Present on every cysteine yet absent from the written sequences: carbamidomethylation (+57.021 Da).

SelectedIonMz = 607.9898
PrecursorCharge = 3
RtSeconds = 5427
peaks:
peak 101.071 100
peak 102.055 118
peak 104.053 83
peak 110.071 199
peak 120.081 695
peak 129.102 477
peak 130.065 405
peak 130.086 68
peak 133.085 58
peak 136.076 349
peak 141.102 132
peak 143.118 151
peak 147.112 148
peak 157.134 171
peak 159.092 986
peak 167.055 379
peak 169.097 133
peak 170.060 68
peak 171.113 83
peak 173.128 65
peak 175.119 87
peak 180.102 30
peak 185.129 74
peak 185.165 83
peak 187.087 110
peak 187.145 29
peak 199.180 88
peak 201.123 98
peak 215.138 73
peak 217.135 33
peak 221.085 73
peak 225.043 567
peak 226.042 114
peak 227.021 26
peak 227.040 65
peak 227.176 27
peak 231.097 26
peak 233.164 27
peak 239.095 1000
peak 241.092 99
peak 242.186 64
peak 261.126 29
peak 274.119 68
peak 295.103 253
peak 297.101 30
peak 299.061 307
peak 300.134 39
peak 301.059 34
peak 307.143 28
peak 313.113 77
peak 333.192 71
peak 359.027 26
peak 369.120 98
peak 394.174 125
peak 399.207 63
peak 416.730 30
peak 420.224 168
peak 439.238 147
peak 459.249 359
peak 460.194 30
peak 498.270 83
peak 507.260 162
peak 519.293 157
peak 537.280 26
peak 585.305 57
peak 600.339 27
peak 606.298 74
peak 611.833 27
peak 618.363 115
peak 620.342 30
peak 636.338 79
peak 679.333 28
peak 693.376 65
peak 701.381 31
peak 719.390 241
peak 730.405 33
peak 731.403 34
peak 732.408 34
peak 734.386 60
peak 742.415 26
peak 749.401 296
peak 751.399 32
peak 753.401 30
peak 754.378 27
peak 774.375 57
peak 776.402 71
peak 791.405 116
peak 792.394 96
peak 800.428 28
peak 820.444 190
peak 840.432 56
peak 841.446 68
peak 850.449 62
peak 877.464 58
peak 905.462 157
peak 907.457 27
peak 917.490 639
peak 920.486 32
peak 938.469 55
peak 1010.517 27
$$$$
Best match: IKGFSWWPAMVVSWK
Probability correct: 0.99
Also possible: nothing close
Modified residues: none
From protein: DNA (cytosine-5)-methyltransferase 3B (DNMT3B, Q9UBC3)
Protein positions: 233-247
Protein's organism: Homo sapiens
Stretches of unproven order: I1-K2, G3-W6
Peak identities: 159.092 (imm. W) | 120.081 (imm. F) | 917.490 (y8) | 129.102 (y1-H2O) | 459.249 (y8^2) | 749.401 (y6) | 719.390 (b6) | 820.444 (y7) | 420.224 (y3) | 905.462 (b7) | 519.293 (y4) | 147.112 (y1) | 141.102 (b3-H2O^2) | 618.363 (y5) | 104.053 (imm. M) | 333.192 (y2) | 130.086 (y1-NH3) | 242.186 (b2) | 399.207 (internal PAMV) | 585.305 (internal PAMVVS) | 701.381 (b6-H2O) | 460.194 (internal SWW) | 537.280 (b9^2)

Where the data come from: Biological source: Homo sapiens. Experimental condition: extract: K-GG peptide immunoprecipitation; dose: 15 mg protein input. Proteolysis: trypsin. Precursor fragmentation: HCD.